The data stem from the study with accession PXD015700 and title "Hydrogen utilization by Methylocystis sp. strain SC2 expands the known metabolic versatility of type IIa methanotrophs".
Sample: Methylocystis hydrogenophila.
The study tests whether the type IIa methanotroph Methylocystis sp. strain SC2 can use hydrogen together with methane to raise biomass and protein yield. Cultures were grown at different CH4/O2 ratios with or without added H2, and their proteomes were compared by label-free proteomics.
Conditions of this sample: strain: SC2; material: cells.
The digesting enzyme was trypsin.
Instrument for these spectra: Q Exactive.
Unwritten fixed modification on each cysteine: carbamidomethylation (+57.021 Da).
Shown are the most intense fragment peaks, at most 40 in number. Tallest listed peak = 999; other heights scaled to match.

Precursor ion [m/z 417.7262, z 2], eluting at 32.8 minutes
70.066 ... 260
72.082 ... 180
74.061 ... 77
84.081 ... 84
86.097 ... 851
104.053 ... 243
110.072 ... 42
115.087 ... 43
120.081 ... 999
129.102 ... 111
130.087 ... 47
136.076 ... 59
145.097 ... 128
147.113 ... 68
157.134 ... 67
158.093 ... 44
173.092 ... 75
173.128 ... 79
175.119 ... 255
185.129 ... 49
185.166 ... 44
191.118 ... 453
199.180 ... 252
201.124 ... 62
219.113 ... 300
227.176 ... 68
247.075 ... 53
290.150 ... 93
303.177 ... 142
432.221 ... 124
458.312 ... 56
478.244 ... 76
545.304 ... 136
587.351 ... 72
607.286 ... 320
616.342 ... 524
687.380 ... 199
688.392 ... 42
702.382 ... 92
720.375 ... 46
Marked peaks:
mz,ion
120.081,immonium F
86.097,immonium L/I
616.342,y5
191.118,a2
219.113,b2
175.119,y1
687.380,y6
303.177,y2
545.304,y4
432.221,y3
290.150,b3
157.134,int AL-28
185.129,int AL
158.093,y1-17
Top hit: FAALEQR, probability 0.99
Modifications: none
Formula: C37H59N11O11
Calculated mass: 833.4396 Da
Mass error: -2.0 ppm
Share of listed intensity explained: 61%
Neutral mass: 833.438 Da
Order taken from the database: none